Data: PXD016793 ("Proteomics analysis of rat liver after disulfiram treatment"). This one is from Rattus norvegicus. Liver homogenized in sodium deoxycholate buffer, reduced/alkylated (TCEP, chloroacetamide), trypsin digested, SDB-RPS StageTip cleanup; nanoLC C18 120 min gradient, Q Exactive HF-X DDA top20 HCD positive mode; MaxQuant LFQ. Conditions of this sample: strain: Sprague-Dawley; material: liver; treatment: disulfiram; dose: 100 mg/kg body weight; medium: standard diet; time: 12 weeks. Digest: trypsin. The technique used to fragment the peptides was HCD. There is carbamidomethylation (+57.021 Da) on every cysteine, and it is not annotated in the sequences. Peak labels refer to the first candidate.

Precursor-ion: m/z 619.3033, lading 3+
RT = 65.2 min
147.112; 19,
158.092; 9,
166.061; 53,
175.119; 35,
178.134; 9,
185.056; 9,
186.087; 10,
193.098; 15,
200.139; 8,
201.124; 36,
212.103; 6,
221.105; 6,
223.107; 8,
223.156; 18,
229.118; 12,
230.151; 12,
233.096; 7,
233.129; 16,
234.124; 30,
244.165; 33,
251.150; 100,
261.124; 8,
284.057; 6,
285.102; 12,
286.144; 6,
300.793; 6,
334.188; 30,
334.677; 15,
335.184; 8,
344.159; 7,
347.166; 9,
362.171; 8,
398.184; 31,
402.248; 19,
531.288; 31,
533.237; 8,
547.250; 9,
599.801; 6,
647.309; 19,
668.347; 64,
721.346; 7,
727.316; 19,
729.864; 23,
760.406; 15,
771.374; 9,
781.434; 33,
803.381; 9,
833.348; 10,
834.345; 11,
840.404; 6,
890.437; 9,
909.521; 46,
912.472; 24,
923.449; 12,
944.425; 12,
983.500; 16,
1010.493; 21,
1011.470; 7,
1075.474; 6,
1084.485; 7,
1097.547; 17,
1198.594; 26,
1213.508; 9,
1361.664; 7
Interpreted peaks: 158.09 is y1-NH3; 175.12 is y1; 186.09 is NA internal; 201.12 is EV-CO internal; 223.16 is a2; 229.12 is EV internal; 233.13 is PY-CO internal; 251.15 is b2; 261.12 is PY internal; 285.10 is HM(ox) internal; 334.19 is b3-CH4SO; 334.68 is y5++; 344.16 is PYT-H2O internal; 362.17 is PYT internal; 398.18 is b3; 402.25 is y3; 531.29 is y4; 547.25 is PYTNA internal; 599.80 is y10++; 668.35 is y5; 721.35 is y12-NH3++; 729.86 is y12++; 781.43 is y6; 803.38 is y13++; 912.47 is y7; 944.43 is b8; 983.50 is y8; 1011.47 is b9-CH4SO; 1075.47 is b9; 1097.55 is y9; 1198.59 is y10; 1361.66 is y11
What it could be:
  IHM(ox)PYTNAMIHEVQR (confidence 99%)
Mods: oxidation on M3
Monoisotopic mass: 1854.8869 Da
Precursor error: +0.6 ppm
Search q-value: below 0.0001
Source protein: Cytochrome P450 2C12, female-specific (Cyp2c12, P11510)
Location: 343-357
Taxon: Rattus norvegicus
Observed mass: 1854.888 Da
Residues whose order the peaks leave open: I1-H2, V13-Q14